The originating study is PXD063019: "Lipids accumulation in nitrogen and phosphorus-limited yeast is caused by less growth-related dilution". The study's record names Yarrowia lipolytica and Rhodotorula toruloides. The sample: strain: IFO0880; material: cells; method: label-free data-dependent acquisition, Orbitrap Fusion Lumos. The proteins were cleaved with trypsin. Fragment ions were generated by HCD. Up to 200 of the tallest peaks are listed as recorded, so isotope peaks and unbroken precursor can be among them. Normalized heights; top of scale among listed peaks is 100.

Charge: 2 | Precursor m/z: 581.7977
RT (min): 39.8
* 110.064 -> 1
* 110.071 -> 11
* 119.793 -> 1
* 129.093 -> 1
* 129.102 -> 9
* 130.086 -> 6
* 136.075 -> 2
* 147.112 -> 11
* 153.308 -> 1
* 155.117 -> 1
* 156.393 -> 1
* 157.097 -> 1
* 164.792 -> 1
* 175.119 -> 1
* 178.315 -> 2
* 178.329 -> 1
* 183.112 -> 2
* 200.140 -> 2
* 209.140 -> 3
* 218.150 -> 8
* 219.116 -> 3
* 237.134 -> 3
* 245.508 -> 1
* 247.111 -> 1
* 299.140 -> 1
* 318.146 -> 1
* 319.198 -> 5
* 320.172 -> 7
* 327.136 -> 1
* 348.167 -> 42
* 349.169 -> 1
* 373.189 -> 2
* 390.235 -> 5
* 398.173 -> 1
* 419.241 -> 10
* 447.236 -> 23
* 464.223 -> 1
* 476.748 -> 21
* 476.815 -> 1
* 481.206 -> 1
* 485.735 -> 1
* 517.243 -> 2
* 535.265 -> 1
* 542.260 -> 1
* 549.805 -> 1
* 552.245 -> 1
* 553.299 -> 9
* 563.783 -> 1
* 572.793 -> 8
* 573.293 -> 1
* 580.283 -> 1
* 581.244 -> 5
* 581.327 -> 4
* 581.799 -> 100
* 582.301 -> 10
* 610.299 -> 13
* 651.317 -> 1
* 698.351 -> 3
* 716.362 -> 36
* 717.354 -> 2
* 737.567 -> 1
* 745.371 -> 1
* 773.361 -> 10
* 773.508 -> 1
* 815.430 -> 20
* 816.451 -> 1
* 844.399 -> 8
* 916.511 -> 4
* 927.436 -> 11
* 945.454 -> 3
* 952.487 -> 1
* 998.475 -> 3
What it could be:
1. [Gln->pyro-Glu]-QVHVYYATAK	99%
Modified residues: cyclisation to pyroglutamate on the N-terminus | Chemical formula: C55H79N13O15 | Share of listed intensity explained: 90% | Bond coverage: 8 of 9 | Order taken from the database: Q1-V2
Fragment matches: 147.112 [y1], 218.150 [y2], 319.198 [y3], 390.235 [y4], 553.299 [y5], 716.362 [y6], 815.430 [y7], 952.487 [y8], 476.748 [y8^2], 348.167 [b3], 447.236 [b4], 610.299 [b5], 773.361 [b6], 844.399 [b7], 945.454 [b8], 129.102 [y1-H2O], 130.086 [y1-NH3], 200.140 [y2-H2O], 698.351 [y6-H2O], 927.436 [b8-H2O], 464.223 [b8-H2O^2], 998.475 [b9-H2O], 183.112 [a2], 320.172 [a3], 419.241 [a4], 582.301 [a5], 745.371 [a6], 572.793 [precursor-H2O^2], 581.799 [precursor^2], 209.140 [VH-CO internal], 237.134 [VH internal], 299.140 [YY-CO internal], 327.136 [YY internal], 398.173 [YYA internal], 110.071 [immonium H], 136.075 [immonium Y], 349.169 [b3 13C], 573.293 [precursor-H2O^2 13C]